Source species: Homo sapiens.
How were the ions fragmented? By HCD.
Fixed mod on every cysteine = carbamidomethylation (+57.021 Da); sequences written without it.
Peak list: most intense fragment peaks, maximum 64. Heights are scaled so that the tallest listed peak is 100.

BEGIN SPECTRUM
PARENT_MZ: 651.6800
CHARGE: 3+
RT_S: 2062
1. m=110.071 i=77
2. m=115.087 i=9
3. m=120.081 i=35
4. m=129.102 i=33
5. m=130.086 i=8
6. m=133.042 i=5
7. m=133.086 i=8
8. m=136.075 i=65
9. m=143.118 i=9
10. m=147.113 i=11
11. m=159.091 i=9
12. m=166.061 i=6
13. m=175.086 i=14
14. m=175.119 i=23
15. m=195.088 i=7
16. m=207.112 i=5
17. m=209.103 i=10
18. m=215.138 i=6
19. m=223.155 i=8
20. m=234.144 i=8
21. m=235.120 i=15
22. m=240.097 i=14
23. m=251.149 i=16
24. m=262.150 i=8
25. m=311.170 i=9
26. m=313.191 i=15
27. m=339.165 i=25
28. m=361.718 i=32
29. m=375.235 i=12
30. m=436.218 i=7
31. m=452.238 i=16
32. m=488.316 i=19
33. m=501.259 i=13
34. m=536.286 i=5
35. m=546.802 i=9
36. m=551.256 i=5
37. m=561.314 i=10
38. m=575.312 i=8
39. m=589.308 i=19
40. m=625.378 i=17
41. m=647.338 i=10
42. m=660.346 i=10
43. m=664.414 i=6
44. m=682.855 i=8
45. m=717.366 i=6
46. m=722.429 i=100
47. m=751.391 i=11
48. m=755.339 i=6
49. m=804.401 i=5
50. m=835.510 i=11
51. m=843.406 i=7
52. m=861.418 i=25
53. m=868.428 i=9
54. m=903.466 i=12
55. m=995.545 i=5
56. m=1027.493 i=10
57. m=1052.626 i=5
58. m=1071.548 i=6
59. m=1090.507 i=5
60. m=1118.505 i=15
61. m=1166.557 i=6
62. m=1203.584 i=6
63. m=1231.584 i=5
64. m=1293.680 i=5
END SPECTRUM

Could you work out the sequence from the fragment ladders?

The 3+ precursor at m/z 651.6800 corresponds to a neutral mass of 1952.018 Da.

y series read C-terminus first; origin at water plus a proton (19.018):
y1 175.119: +156.101 = R
y2 262.150: +87.031 = S
y3 375.235: +113.085 = L/I
y4 488.316: +113.081 = L/I
y5 625.378: +137.062 = H
y6 722.429: +97.051 = P
y7 835.510: +113.081 = L/I
y8 995.545: +160.035 = C(+57.02)
y ion 1293.680: +298.135 = unidentified residues
Delta mass, final y ion to intact peptide (MH+): 659.35 = unidentified residues

b series (read from the N-terminus; start 1.007, a proton):
b ion 240.097: +239.090 = unidentified residues
b ion 339.165: +99.068 = V
b ion 589.308: +250.143 = a gap that could be H + L/I
b ion 660.346: +71.038 = A
b ion 717.366: +57.020 = G
b ion 804.401: +87.035 = S
b ion 861.418: +57.017 = G
b ion 1118.505: +257.087 = a gap that could be C(+57.02) + P, or E + Q
b ion 1231.584: +113.079 = L/I

Between the cleavages of b 861.418 and y 995.545, by the precursor mass: 97.07 = P

What the steps support is <239.090>V<250.143>AGSGPCLPHLLSR; they leave the rest open. I and L are not distinguished.

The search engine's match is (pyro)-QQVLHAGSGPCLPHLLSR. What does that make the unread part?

The gap of 239.090 is (pyro)-QQ, calculated 239.091.
The gap of 250.143 is LH, calculated 250.143.
Calculated mass 1952.005 Da; observed 1952.018 Da.

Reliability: fairly confident, 90%
Ions assigned: y1 (175.119); y2 (262.150); y3 (375.235); y4 (488.316); y5 (625.378); y5++ (313.191); y6 (722.429); y6++ (361.718); y7 (835.510); y8 (995.545); y9++ (546.802); y10++ (575.312); y12 (1293.680); y12++ (647.338); y13++ (682.855); y14++ (751.391); b2 (240.097); b3 (339.165); b5 (589.308); b6 (660.346); b7 (717.366); b8 (804.401); b9 (861.418); b11 (1118.505); b12 (1231.584); b9-H2O (843.406); a3 (311.170); a5 (561.314); a11 (1090.507); a12 (1203.584); internal HA (209.103); internal LH-CO (223.155); internal PH (235.120); internal LH (251.149); immonium H (110.071); immonium C(cam) (133.042)